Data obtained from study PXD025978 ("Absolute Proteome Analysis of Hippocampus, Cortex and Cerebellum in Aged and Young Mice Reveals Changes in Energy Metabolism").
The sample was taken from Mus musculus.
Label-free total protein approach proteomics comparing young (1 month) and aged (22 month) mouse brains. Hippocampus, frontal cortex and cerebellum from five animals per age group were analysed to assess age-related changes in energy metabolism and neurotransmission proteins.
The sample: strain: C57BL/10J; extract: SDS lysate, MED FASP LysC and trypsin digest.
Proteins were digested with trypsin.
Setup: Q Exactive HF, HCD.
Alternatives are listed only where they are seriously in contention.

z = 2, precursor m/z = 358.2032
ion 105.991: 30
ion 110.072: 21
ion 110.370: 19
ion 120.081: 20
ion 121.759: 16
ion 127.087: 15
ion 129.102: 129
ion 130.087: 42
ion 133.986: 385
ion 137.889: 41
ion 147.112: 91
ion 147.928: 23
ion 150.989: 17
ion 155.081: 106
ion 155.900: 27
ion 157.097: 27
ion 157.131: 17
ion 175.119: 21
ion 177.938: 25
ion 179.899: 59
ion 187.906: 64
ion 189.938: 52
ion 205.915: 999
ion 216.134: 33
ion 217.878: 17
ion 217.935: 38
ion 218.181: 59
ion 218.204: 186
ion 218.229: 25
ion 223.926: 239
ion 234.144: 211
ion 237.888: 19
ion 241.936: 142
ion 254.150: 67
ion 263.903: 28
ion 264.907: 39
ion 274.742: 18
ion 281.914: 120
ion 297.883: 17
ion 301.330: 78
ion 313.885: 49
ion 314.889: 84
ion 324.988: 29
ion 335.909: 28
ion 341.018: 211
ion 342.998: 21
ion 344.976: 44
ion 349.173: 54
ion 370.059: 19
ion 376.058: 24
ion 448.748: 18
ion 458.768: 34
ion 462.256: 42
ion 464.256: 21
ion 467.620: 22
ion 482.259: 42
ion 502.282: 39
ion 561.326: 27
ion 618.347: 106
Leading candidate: PGVIDSK
Chance of being right: 0.99
Alternative assignments: nothing close
Modifications: none; Elemental formula: C31H54N8O11; Theoretical neutral mass: 714.3912 Da; Mass error: +0.9 ppm; Share of listed intensity explained: 22%; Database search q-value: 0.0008; Protein match: Disks large homolog 2 (Dlg2, Q91XM9); Position in protein: 619-625; Protein's organism: Mus musculus; Measured neutral mass: 714.392 Da
Assignments:
ion 105.991: 30 [?]
ion 110.072: 21 [?]
ion 110.370: 19 [?]
ion 120.081: 20 [?]
ion 121.759: 16 [?]
ion 127.087: 15 [a2]
ion 129.102: 129 [y1-18]
ion 130.087: 42 [y1-17]
ion 133.986: 385 [?]
ion 137.889: 41 [?]
ion 147.112: 91 [y1]
ion 147.928: 23 [?]
ion 150.989: 17 [?]
ion 155.081: 106 [b2]
ion 155.900: 27 [?]
ion 157.097: 27 [?]
ion 157.131: 17 [?]
ion 175.119: 21 [?]
ion 177.938: 25 [?]
ion 179.899: 59 [?]
ion 187.906: 64 [?]
ion 189.938: 52 [?]
ion 205.915: 999 [?]
ion 216.134: 33 [y2-18]
ion 217.878: 17 [?]
ion 217.935: 38 [?]
ion 218.181: 59 [?]
ion 218.204: 186 [?]
ion 218.229: 25 [?]
ion 223.926: 239 [?]
ion 234.144: 211 [y2]
ion 237.888: 19 [?]
ion 241.936: 142 [?]
ion 254.150: 67 [b3]
ion 263.903: 28 [?]
ion 264.907: 39 [?]
ion 274.742: 18 [?]
ion 281.914: 120 [?]
ion 297.883: 17 [?]
ion 301.330: 78 [?]
ion 313.885: 49 [?]
ion 314.889: 84 [?]
ion 324.988: 29 [?]
ion 335.909: 28 [?]
ion 341.018: 211 [?]
ion 342.998: 21 [?]
ion 344.976: 44 [?]
ion 349.173: 54 [y3]
ion 370.059: 19 [?]
ion 376.058: 24 [?]
ion 448.748: 18 [?]
ion 458.768: 34 [?]
ion 462.256: 42 [y4]
ion 464.256: 21 [b5-18]
ion 467.620: 22 [?]
ion 482.259: 42 [b5]
ion 502.282: 39 [?]
ion 561.326: 27 [y5]
ion 618.347: 106 [y6]